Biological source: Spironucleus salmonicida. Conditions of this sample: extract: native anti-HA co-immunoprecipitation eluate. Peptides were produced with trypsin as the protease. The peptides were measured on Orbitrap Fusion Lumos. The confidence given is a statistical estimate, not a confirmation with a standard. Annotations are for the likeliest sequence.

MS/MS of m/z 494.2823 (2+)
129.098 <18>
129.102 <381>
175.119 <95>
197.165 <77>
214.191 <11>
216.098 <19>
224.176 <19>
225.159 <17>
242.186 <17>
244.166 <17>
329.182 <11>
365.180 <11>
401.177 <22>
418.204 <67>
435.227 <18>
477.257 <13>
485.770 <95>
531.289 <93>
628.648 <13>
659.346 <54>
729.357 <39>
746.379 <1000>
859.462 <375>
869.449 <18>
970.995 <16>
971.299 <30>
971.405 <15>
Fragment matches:
175.119: y1
418.204: y3
531.289: y4
659.346: y5
746.379: y6
859.462: y7
242.186: b2
401.177: y3-NH3
729.357: y6-NH3
365.180: y6-NH3 2+
224.176: b2-H2O
225.159: b2-NH3
214.191: a2
485.770: precursor-NH3 2+
216.098: SQ internal
329.182: ISQ internal
Suggested sequence: KISQIQDR (very high, 99%)
Modifications: none; Precursor mass error: -0.9 ppm; Share of listed intensity explained: 76%; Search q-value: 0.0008; Protein: Tubulin binding cofactor C family protein (SS50377_18524, V6LCP9); Organism: Spironucleus salmonicida